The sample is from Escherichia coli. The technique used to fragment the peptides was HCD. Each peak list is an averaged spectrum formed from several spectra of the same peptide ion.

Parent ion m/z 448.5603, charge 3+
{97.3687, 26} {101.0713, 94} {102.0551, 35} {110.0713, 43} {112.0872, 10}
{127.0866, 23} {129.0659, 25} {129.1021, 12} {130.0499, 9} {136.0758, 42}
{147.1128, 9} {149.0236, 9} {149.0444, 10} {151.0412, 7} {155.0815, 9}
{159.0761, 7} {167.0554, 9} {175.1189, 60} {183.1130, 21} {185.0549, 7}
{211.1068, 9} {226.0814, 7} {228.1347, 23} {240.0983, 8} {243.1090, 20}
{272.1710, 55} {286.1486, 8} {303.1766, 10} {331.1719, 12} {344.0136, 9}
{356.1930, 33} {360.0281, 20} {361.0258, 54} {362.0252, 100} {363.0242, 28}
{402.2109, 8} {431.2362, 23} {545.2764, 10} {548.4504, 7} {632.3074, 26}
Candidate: LNQVEQSNQQR
Assignment confidence: 0.99
Elemental formula: C53H90N20O21; Calculated mass: 1342.6589 Da; Share of listed intensity explained: 36%; Bond coverage: 7 of 10; Protein match: Methyl-accepting chemotaxis protein IV (tap, P07018); Taxon: Escherichia coli
Explained peaks:
ion	m/z
imm(Q)	101.0713
y1	175.1189
imm(E)	102.0551
b3	356.1930
y5	632.3074
y3	431.2362
b2	228.1347
y4	545.2764
imm(R-NH3)	112.0872
y2	303.1766
b2-NH3	211.1068
y2-NH3	286.1486